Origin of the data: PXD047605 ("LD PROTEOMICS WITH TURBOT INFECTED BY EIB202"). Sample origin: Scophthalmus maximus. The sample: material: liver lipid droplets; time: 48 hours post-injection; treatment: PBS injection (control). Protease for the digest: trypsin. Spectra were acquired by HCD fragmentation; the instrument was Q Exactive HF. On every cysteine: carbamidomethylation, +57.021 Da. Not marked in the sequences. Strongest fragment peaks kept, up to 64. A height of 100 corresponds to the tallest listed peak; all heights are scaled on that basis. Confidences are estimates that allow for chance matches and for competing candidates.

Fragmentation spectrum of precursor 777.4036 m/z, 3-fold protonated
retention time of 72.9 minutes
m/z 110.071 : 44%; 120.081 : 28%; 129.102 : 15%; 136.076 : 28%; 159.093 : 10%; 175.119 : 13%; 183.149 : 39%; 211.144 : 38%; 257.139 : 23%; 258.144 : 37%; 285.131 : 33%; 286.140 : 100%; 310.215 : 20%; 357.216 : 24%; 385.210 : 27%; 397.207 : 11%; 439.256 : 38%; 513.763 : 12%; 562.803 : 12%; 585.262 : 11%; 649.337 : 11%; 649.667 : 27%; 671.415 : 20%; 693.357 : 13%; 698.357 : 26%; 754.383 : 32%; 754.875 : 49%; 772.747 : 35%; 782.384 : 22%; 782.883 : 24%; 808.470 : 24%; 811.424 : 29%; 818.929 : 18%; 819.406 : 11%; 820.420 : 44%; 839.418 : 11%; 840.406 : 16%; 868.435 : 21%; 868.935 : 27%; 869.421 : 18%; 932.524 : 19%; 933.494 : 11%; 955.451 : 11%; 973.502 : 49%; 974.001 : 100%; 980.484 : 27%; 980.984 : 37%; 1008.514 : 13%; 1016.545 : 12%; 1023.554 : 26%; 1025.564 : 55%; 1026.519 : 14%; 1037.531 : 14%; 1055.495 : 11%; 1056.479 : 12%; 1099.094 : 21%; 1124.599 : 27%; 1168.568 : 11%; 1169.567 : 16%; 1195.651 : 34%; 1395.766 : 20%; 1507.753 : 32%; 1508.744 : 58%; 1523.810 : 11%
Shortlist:
* N(deam)GLVPIVEPEILTDGNHDLQR (prob. 75%)
* NGLVPIVEPEILTDGN(deam)HDLQR (prob. 5%)
Precursor neutral mass: 2329.189 Da
Peak annotations, taking the likeliest candidate:
y1 175.119
y6 782.384
y7 839.418
y9 1055.495
y10 1168.568
y13 1507.753
y13++ 754.383
y15++ 868.435
y17++ 973.502
b3 286.140
b4 385.210
y4-H2O++ 257.139
y20-H2O++ 1099.094
a3 258.144
a4 357.216
internal LVP 310.215
internal PIVE 439.256
Imm-H 110.071
y15++ isotope 868.935
y17++ isotope 974.001
y13 isotope 1508.744